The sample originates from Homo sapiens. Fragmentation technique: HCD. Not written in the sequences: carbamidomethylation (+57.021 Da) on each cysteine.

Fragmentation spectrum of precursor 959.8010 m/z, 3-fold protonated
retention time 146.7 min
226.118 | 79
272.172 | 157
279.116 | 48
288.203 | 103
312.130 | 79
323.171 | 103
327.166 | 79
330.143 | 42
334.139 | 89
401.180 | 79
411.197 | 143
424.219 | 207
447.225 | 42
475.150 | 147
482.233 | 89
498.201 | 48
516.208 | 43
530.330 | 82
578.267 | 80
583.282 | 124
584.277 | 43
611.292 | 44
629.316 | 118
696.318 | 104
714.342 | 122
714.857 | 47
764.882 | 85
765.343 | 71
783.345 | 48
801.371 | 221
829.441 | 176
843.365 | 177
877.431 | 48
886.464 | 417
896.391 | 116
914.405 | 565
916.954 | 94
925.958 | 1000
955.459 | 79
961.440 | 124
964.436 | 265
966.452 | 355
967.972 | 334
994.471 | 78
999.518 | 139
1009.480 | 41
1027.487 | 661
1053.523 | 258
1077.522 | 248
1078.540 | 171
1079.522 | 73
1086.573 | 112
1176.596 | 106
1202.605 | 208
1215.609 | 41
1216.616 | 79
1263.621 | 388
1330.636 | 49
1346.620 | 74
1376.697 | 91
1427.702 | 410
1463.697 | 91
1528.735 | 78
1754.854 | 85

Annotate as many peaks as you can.
| m/z | ion |
|---|---|
| 288.203 | y2 |
| 530.330 | y4 |
| 829.441 | y7 |
| 886.464 | y8 |
| 1086.573 | y10 |
| 1215.609 | y11 |
| 1330.636 | y12 |
| 1427.702 | y13 |
| 714.342 | y13^2 |
| 1528.735 | y14 |
| 764.882 | y14^2 |
| 877.431 | y16^2 |
| 925.958 | y17^2 |
| 312.130 | b3 |
| 411.197 | b4 |
| 482.233 | b5 |
| 583.282 | b6 |
| 843.365 | b8 |
| 914.405 | b9 |
| 1027.487 | b10 |
| 611.292 | b12^2 |
| 916.954 | y17-H2O^2 |
| 696.318 | b7-H2O |
| 896.391 | b9-H2O |
| 1009.480 | b10-H2O |
| 226.118 | internal PQ |
| 323.171 | internal PPQ |
| 327.166 | internal PQT |
| 424.219 | internal PPQT |

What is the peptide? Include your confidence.
SSHVATMEALPPQTPDESLGPSDLELR - 0.99

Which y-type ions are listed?
y2, y4, y7, y8, y10, y11, y12, y13, y14, y16 and y17.

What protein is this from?
RNA cytidine acetyltransferase (NAT10, Q9H0A0), residues 210 to 236.

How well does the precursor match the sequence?
We calculate m/z 959.8027, so the error is -1.7 ppm.

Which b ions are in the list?
b3, b4, b5, b6, b8, b9, b10 and b12.